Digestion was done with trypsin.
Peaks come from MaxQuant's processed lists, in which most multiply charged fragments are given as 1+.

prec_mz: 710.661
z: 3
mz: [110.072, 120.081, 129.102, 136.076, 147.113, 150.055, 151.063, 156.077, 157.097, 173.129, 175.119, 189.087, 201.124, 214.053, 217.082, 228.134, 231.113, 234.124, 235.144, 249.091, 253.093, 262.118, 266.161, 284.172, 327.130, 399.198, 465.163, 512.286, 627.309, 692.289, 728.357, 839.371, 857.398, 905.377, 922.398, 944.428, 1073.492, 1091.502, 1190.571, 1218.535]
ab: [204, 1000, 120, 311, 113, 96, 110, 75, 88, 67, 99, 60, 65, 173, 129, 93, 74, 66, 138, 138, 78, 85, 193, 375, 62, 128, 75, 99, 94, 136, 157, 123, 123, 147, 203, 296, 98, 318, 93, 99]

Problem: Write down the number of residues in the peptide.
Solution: 18 residues long.

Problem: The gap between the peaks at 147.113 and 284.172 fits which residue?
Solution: The gap is 137.059, which matches histidine (H), residue mass 137.059.

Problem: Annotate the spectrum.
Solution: 147.113 [y1]; 284.172 [y2]; 399.198 [y3]; 512.286 [y4]; 627.309 [y5]; 728.357 [y6]; 857.398 [y7]; 944.428 [y8]; 1091.502 [y9]; 1190.571 [y10]; 249.091 [b2]; 465.163 [b4]; 692.289 [b6]; 129.102 [y1-H2O]; 266.161 [y2-H2O]; 1073.492 [y9-H2O]; 922.398 [b8-H2O]; 173.129 [TV-CO internal]; 189.087 [SE-CO internal]; 201.124 [TV internal]; 217.082 [SE internal]; 228.134 [LN internal]; 234.124 [NF-CO internal]; 253.093 [DH internal]; 262.118 [NF internal]; 110.072 [imm H]; 120.081 [imm F]

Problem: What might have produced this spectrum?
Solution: TM(ox)SELNFTVFSETDIDHK (prob. 0.99)

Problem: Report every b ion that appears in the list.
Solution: b2, b4 and b6.

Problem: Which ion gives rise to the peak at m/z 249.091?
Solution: m/z 249.091 = b2; the first 2 residues (TM), charge 1+.

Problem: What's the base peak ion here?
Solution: That peak, m/z 120.081, is imm F: the immonium ion of phenylalanine.